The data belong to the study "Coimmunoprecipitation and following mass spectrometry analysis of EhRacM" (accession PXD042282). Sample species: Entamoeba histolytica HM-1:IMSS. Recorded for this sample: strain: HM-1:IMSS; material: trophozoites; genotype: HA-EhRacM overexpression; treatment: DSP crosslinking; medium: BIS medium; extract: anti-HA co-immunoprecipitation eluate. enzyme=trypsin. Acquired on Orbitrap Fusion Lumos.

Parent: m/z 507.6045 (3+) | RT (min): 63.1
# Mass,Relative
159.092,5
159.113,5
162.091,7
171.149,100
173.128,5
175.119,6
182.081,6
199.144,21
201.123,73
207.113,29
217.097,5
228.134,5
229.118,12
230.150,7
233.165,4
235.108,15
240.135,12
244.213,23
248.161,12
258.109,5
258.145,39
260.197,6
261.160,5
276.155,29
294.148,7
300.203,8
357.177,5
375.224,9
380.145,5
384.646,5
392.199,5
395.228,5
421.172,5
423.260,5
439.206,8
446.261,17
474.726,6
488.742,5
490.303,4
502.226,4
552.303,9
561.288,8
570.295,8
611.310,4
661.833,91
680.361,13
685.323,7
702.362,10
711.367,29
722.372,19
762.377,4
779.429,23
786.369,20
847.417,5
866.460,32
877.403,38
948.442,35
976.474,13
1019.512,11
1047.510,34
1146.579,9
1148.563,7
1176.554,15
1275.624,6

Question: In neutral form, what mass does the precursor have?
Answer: 1519.792 Da [(m/z − 1.00728) × 3].

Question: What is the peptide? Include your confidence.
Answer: VVTERDFLDAVEK
Posterior probability: 0.99

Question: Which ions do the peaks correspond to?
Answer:
171.149,a2
199.144,b2
258.145,y2-H2O
276.155,y2
375.224,y3
446.261,y4
502.226,internal TERD
561.288,y5
611.310,y10 2+
661.833,y11 2+
702.362,y12-H2O 2+
711.367,y12 2+
1146.579,b10

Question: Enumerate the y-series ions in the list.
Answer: y2, y3, y4, y5, y10, y11 and y12.